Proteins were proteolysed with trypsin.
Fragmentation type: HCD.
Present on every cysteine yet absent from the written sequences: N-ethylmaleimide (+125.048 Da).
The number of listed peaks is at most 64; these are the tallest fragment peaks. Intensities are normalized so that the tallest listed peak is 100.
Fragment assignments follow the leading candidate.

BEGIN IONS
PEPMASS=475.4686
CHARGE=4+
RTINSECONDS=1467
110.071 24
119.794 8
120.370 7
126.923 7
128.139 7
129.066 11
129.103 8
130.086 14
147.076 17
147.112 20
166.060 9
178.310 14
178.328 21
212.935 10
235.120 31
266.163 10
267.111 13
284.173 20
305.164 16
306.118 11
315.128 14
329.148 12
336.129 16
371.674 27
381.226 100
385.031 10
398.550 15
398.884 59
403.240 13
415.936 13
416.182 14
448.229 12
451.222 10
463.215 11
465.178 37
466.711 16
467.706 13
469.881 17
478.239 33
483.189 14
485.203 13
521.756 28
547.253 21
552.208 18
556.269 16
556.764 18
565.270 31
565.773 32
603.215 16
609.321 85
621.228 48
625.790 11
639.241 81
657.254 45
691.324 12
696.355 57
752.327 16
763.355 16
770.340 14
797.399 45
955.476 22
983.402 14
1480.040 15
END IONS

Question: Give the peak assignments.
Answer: {"147.11": "y1 +K", "284.17": "y2 +H", "381.23": "y3 +P", "609.32": "y5 +PM", "305.16": "y5 2+", "696.36": "y6 +S", "797.40": "y7 +T", "955.48": "y9 +GT", "478.24": "y9 2+", "521.76": "y10 2+ +S", "565.27": "y11 2+ +S", "483.19": "b4", "657.25": "b6 +SS", "770.34": "b7 +L", "129.10": "y1-H2O", "130.09": "y1-NH3", "266.16": "y2-H2O", "556.27": "y11-H2O 2+", "556.76": "y11-NH3 2+", "336.13": "b3-H2O", "465.18": "b4-H2O", "552.21": "b5-H2O", "639.24": "b6-H2O", "752.33": "b7-H2O", "983.40": "b10-H2O", "235.12": "int(PH)", "267.11": "int(HE)", "463.22": "int(PMPH)", "110.07": "imm(H)", "565.77": "y11 2+ iso1"}

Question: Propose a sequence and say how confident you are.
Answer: ESHESSLSSGTTSPMPHK (very strong, 99%)

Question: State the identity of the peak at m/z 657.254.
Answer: The identity of the m/z 657.254 peak is b6: the first 6 residues (ESHESS), charge 1+.

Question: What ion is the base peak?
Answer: For m/z 381.226, the assignment is y3: the last 3 residues (PHK), charge 1+.